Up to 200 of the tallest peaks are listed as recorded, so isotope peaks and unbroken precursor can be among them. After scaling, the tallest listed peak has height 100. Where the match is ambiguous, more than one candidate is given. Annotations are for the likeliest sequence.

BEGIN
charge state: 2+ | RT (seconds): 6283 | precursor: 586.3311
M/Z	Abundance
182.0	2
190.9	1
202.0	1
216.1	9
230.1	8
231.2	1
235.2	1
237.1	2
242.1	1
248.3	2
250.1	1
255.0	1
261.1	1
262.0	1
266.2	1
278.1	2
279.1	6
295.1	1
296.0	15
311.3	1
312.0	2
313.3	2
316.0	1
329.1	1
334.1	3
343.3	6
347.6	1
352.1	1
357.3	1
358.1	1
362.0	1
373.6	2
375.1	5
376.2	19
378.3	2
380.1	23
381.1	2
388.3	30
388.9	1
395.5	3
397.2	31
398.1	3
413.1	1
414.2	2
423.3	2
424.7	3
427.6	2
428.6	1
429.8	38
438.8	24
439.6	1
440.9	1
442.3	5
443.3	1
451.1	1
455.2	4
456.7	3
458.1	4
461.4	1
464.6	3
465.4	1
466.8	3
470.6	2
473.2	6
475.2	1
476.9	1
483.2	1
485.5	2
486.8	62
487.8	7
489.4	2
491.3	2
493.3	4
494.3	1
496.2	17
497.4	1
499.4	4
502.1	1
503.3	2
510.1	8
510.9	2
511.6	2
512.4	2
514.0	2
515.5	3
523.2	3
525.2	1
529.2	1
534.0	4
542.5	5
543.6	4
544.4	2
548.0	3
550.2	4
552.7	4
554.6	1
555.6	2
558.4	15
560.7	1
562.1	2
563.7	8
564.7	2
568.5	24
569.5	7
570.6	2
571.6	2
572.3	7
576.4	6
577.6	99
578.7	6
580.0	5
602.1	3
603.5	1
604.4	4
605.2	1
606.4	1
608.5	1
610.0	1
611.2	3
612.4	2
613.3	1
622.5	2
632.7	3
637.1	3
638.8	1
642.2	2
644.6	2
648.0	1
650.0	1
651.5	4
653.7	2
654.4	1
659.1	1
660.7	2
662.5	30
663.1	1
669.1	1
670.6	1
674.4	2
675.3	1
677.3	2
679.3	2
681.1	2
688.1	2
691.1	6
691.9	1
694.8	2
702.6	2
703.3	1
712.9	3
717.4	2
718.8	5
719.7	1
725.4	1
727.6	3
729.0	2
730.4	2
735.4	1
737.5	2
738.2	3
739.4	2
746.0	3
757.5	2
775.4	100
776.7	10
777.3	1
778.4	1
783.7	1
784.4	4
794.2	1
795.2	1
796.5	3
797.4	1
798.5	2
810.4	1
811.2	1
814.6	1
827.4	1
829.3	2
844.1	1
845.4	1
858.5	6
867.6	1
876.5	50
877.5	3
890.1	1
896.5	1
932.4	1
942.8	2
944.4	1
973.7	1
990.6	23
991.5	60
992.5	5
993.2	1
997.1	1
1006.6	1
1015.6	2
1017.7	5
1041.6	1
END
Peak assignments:
- y1 +Y, 182.0
- y2 +N, 296.0
- y3 +T, 397.2
- y4 +I, 510.1
- b1 +(tmt)-L, 343.3
- b2 +V, 442.3
- b3 +G, 499.4
- b4 +Y, 662.5
- b5 +I, 775.4
- b6 +T, 876.5
- b7 +N, 990.6
- y2-NH3, 279.1
- y3-NH3, 380.1
- b6-H2O, 858.5
- a2, 414.2
- parent-H2O^2+, 577.6
- y3-NH3 isotope, 381.1
- y3 isotope, 398.1
- b2 isotope, 443.3
- b6 isotope, 877.5
Interpretation: (tmt)-LVGYITNY, probability 99%
Monoisotopic mass: 1170.6488 Da
Matched intensity: 39%
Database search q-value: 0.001
Source protein: Glutathione-specific gamma-glutamylcyclotransferase 2 (CHAC2, Q8WUX2)
Taxon: Homo sapiens
Precursor neutral mass: 1170.648 Da
Peptide ends: one end was not made by the enzyme
Residues the ladder does not order: none

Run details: Source organism: Homo sapiens. Recorded for this sample: fraction: 18. The protease here was trypsin. Tandem mass spectra were obtained on Orbitrap Fusion Lumos by means of CID fragmentation. Fragment m/z values are accurate only to about 0.5.